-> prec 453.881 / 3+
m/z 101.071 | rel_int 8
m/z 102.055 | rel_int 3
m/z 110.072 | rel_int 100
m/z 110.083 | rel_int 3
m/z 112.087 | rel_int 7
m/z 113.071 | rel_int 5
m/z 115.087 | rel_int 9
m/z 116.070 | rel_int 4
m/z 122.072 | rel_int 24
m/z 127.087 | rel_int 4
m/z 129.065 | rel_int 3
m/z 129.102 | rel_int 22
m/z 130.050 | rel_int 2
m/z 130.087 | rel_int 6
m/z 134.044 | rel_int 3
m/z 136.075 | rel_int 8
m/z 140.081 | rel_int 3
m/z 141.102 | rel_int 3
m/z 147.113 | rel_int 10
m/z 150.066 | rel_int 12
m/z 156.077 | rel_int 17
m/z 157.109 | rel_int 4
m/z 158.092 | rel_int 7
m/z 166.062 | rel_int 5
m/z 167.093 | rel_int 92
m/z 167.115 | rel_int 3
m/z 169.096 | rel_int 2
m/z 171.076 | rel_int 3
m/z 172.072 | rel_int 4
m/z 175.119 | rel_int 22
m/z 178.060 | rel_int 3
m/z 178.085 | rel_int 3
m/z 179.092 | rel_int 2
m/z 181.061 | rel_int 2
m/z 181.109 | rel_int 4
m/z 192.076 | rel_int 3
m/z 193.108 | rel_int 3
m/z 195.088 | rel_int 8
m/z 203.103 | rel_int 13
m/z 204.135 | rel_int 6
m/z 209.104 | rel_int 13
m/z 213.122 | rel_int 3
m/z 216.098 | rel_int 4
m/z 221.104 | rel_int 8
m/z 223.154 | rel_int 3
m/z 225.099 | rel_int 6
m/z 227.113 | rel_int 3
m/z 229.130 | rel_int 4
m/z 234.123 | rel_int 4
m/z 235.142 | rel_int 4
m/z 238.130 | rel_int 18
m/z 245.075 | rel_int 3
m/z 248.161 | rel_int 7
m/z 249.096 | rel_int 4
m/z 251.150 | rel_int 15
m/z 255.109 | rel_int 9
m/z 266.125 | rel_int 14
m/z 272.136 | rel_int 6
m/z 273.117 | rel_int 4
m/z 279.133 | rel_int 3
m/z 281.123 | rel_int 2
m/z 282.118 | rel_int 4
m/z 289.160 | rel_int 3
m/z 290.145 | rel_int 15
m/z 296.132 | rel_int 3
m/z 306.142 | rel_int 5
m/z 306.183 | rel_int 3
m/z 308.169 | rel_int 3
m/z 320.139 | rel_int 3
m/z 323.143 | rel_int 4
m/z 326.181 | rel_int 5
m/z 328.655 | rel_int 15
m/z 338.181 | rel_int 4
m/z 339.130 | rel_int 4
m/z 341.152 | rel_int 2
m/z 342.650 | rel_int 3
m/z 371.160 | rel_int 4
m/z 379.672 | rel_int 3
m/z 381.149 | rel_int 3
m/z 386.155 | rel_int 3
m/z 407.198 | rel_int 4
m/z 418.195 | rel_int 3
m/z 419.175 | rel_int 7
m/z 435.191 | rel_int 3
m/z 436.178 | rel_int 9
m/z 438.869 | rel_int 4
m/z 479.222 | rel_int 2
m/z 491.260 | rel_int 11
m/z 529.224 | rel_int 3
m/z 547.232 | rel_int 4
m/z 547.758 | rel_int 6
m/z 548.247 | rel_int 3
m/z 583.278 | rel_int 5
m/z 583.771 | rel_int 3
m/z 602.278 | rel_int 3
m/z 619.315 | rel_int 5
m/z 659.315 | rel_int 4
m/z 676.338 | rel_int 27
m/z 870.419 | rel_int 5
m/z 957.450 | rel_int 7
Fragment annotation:
mz,ion
175.12,y1 +R
491.26,y4 +STQ
619.32,y5 +Q
676.34,y6 +G
407.20,y7^2+ +H
870.42,y8 +G
957.45,y9 +S
479.22,y9^2+
547.76,y10^2+ +H
583.28,y11^2+ +A
266.13,b2 +H[+57.0215]A
547.23,b5 +HSG
342.65,b6^2+ +H
371.16,b7^2+ +G
435.19,b8^2+ +Q
529.22,b10^2+ +ST
157.11,y1-H2O
158.09,y1-NH3
659.32,y6-NH3
167.09,a1
238.13,a2
181.11,internal AH-CO
195.09,internal GH
209.10,internal AH
216.10,internal QS
225.10,internal HS
255.11,internal GQS-H2O
273.12,internal GQS
282.12,internal HSG
323.14,internal HGQ
419.18,internal HSGH
101.07,imm. Q
110.07,imm. H
112.09,imm. R-NH3
Proposed peptide: H[+57.0215]AHSGHGQSTQR 55%; [+57.0215]-HAHSGHGQSTQR 35%
The peaks do not settle the modification site.
Taxon: Homo sapiens
Measured neutral mass: 1358.621 Da

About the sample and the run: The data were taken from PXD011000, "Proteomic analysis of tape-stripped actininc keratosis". Sample origin: Homo sapiens. Recorded for this sample: material: skin stratum corneum (tape strip); clinical group: actinic keratosis lesion. Proteins were proteolysed with trypsin. Setup: Q Exactive, HCD.